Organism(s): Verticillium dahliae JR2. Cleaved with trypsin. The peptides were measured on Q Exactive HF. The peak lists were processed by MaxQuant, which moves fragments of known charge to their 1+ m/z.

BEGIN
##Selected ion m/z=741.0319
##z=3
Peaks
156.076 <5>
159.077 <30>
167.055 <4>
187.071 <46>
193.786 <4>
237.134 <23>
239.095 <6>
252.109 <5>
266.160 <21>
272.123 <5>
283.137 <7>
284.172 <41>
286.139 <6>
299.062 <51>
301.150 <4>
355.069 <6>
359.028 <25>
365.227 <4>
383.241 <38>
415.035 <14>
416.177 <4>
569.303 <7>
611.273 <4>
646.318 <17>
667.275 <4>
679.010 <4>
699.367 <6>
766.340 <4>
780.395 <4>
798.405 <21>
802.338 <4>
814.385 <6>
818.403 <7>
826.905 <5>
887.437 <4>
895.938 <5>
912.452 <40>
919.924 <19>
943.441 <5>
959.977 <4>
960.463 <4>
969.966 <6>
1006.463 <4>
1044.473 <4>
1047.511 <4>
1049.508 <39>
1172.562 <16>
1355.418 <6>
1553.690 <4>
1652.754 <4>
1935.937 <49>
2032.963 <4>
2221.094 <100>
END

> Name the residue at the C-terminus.
K, that is, lysine.

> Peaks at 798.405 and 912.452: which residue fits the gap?
The separation is 114.047, consistent with asparagine (N) at residue mass 114.043.

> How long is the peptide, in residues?
Its length is 20 residues.

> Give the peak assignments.
284.17 -> y2 | 383.24 -> y3 | 569.30 -> y5 | 798.41 -> y7 | 912.45 -> y8 | 1049.51 -> y9 | 818.40 -> y14++ | 1935.94 -> y17 | 679.01 -> y18+++ | 187.07 -> b2 | 286.14 -> b3 | 699.37 -> b7 | 814.39 -> b8 | 943.44 -> b9 | 1044.47 -> b10 | 1172.56 -> b11 | 826.91 -> b15++ | 919.92 -> b17++ | 266.16 -> y2-H2O | 365.23 -> y3-H2O | 780.40 -> y7-H2O | 959.98 -> y17-NH3++ | 646.32 -> b12-H2O++ | 960.46 -> b18-H2O++ | 159.08 -> a2 | 237.13 -> internal VH | 252.11 -> internal HN | 272.12 -> internal VGD | 301.15 -> internal GDK | 416.18 -> internal TQAD

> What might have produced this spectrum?
DAVGDKLDETKHNTQADVHK - firm